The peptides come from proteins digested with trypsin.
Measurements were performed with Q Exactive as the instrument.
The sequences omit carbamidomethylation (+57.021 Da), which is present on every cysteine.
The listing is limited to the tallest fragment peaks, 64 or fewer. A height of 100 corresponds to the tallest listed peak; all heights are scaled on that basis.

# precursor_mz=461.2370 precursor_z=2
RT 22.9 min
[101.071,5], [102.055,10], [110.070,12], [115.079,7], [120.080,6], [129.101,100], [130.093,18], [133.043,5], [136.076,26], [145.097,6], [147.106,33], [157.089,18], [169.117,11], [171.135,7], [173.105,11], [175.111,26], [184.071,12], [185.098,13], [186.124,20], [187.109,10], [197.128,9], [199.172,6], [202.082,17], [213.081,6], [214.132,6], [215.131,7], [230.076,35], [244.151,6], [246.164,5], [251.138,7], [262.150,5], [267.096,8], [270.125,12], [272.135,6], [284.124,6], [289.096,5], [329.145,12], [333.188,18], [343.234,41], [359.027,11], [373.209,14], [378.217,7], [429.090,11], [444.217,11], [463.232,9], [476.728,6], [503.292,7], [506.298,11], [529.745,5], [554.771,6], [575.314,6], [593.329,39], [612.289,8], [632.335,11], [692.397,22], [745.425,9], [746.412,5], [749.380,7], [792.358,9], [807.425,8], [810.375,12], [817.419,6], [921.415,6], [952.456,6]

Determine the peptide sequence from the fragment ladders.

In neutral form, the 2+ precursor at m/z 461.2370 has a mass of 920.459 Da.

y ladder, read from the C-terminal end, beginning with water plus a proton (19.018):
y ion 343.234: +324.216 = a gap of unknown composition
y ion 506.298: +163.064 = Y
y ion 593.329: +87.031 = S
y ion 692.397: +99.068 = V
y ion 807.425: +115.028 = D
MH+ minus the last y ion: 114.04 = N

b series | from N-terminus | start H+ (1.007):
b2 230.076: +229.069 = a gap, perhaps D + N
b3 329.145: +99.069 = V

Putting the steps together: NDVSY[324.216 Da]. This is not a full sequence.

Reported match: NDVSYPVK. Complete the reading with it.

324.216 Da is PVK, whose residues add up to 324.216.
Calculated mass 920.460 Da; observed 920.459 Da.

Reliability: very strong
Fragment ions: 129.10 y1-H2O | 343.23 y3 | 593.33 y5 | 230.08 b2 | 136.08 immonium Y | 692.40 y6 | 202.08 a2 | 329.15 b3 | 506.30 y4 | 807.43 y7 | 575.31 y5-H2O